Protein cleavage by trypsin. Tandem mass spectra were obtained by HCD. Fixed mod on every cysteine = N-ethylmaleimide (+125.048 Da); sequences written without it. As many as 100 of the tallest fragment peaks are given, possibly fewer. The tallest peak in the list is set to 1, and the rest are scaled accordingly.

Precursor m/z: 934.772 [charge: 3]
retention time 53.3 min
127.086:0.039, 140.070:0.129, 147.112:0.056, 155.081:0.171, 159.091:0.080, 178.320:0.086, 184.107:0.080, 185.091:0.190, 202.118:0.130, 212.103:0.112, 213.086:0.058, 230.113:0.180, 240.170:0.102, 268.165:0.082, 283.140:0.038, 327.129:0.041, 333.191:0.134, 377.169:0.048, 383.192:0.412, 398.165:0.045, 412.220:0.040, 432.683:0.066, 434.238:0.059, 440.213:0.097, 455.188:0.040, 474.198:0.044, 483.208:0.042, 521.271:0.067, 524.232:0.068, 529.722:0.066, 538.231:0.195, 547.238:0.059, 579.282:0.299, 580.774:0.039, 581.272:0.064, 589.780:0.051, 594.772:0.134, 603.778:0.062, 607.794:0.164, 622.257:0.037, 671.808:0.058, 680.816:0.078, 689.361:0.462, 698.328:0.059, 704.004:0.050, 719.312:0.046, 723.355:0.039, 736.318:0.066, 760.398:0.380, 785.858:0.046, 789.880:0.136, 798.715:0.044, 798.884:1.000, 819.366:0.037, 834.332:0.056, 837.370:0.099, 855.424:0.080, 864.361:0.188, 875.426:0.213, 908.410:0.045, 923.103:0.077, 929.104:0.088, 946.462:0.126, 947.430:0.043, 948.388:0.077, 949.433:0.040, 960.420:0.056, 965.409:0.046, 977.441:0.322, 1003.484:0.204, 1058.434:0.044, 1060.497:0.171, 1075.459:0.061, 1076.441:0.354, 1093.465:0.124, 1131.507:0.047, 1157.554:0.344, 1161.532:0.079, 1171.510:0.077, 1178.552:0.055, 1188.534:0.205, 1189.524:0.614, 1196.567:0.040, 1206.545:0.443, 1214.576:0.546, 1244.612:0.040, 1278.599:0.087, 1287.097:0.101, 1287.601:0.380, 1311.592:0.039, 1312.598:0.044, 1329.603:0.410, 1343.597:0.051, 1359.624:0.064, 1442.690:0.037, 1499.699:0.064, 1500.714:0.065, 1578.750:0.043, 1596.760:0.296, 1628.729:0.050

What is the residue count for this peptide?
Residue count: 28.

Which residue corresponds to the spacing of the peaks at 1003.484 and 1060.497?
A residue mass of 57.021, that of glycine (G), matches the observed gap of 57.013.

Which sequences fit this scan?
1) QTPSNAHDNQLPGIDGPGGADAPASTWK: secure, 99%

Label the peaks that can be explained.
798.88 (y17²⁺); 1189.52 (b11-NH3); 1214.58 (y13); 689.36 (y6); 1206.55 (b11); 383.19 (int. PGID); 1329.60 (y14); 760.40 (y7); 1076.44 (b10-NH3); 1157.55 (y12); 579.28 (y12²⁺); 1596.76 (y17); 875.43 (y8); 1188.53 (b11-H2O); 1003.48 (y10); 538.23 (b10-H2O²⁺); 185.09 (int. PS); 230.11 (b2); 155.08 (int. PG); 1060.50 (y11); 607.79 (y13²⁺); 789.88 (y17-H2O²⁺); 333.19 (y2); 594.77 (b11-H2O²⁺); 202.12 (a2); 946.46 (y9); 1093.47 (b10); 212.10 (b2-H2O); 1287.10 (y26²⁺); 440.21 (int. PGIDG); 929.10 (precursor-NH3³⁺); 1278.60 (y26-NH3²⁺); 268.17 (int. LPG); 159.09 (immonium W); 855.42 (y18²⁺); 680.82 (b13²⁺); 948.39 (b9-NH3); 521.27 (y4); 1500.71 (y16 iso1); 581.27 (b6-H2O); 1499.70 (y16); 603.78 (b11²⁺); 1075.46 (b10-H2O); 547.24 (b10²⁺); 434.24 (y3); 213.09 (b2-NH3); 671.81 (b13-H2O²⁺); 147.11 (y1); 834.33 (b8-NH3); 1178.55 (a11); 1343.60 (b13-NH3); 1628.73 (b16-NH3); 965.41 (b9); 719.31 (b7-NH3); 785.86 (b15-H2O²⁺); 398.17 (int. PGGAD); 474.20 (b9-H2O²⁺); 1312.60 (y14-H2O iso1); 1578.75 (y17-H2O); 483.21 (b9²⁺); 327.13 (int. DGPG); 1196.57 (y13-H2O); 127.09 (int. PG-CO); 1311.59 (y14-H2O); 283.14 (int. PGGA); 1442.69 (y15); 622.26 (int. PSNAHD)